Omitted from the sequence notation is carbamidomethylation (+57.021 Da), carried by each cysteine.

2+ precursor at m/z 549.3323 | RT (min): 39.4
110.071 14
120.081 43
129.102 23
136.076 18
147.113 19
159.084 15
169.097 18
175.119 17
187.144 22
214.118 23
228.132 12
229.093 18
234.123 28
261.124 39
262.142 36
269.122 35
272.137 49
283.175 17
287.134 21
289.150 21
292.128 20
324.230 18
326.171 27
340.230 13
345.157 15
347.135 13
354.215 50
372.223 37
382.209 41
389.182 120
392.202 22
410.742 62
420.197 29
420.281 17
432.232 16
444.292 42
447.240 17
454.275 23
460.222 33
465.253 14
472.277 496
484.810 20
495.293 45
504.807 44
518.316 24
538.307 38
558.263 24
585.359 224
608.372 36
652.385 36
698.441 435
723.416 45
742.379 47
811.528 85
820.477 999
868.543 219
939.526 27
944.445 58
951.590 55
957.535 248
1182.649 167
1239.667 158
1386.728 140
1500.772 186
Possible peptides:
- AGTGIIIPIDK (0.99)
Chemical formula: C50H88N12O15 | Monoisotopic mass: 1096.6492 Da | Matched intensity: 37% | Cleavages seen: 7 of 10 | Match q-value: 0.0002 | Protein: FAS1 domain-containing protein (CHLRE_06g278170v5, A0A2K3DP33) | Residues: 1283-1293 | Neutral mass: 1096.650 Da | Residues whose order the peaks leave open: A1-T3, P8-I9
Fragment ions: 147.113 = y1; 262.142 = y2; 472.277 = y4; 585.359 = y5; 698.441 = y6; 811.528 = y7; 868.543 = y8; 287.134 = b4; 129.102 = y1-H2O; 951.590 = y9-H2O; 504.807 = y10-H2O++; 269.122 = b4-H2O; 382.209 = b5-H2O; 495.293 = b6-H2O; 608.372 = b7-H2O; 324.230 = internal IIP; 326.171 = internal PID

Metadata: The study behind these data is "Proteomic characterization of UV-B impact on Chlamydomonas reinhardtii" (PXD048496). The material is from Chlamydomonas reinhardtii. Proteins were subjected to digestion with trypsin. What were the spectra measured on? Q Exactive HF.